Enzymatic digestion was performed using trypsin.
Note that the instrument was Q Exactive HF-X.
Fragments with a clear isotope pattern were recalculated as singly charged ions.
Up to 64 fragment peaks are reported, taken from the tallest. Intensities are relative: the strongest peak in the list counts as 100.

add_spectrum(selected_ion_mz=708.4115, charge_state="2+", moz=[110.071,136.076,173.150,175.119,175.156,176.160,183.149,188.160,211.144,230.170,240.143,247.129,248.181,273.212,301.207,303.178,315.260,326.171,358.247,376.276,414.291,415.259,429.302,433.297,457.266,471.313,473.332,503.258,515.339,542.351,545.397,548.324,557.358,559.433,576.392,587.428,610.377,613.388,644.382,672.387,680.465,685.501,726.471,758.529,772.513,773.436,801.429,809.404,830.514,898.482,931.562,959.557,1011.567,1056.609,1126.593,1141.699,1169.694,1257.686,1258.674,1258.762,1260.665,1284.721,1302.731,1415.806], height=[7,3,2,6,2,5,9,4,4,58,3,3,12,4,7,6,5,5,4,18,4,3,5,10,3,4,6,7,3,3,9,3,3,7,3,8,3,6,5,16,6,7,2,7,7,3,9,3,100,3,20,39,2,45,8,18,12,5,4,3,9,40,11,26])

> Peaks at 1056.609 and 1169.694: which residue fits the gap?
They sit 113.085 apart, and that matches leucine or isoleucine (L/I) (residue mass 113.084).

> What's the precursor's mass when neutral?
In daltons, 1414.808, from (m/z − 1.00728) × 2.

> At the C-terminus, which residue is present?
The residue is leucine or isoleucine (L/I).

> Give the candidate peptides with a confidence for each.
[TMT6plex]-K[TMT6plex]QDEPIDL (confidence 0.95)

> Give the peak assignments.
830.514,b3
230.170,whole tag
1056.609,b5
1284.721,b7
959.557,b4
1415.806,precursor
931.562,a4
1141.699,a6
1169.694,b6
587.428,b1
559.433,a1
326.171,internal PID
457.266,y4
247.129,y2

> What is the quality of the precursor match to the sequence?
The calculated value is m/z 708.4109, and the resulting error is +0.8 ppm.

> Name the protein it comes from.
T-complex protein 1 subunit zeta (CCT6A, P40227), residues 181 to 188.

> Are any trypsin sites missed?
Cleavage was missed after K1, for a total of 1.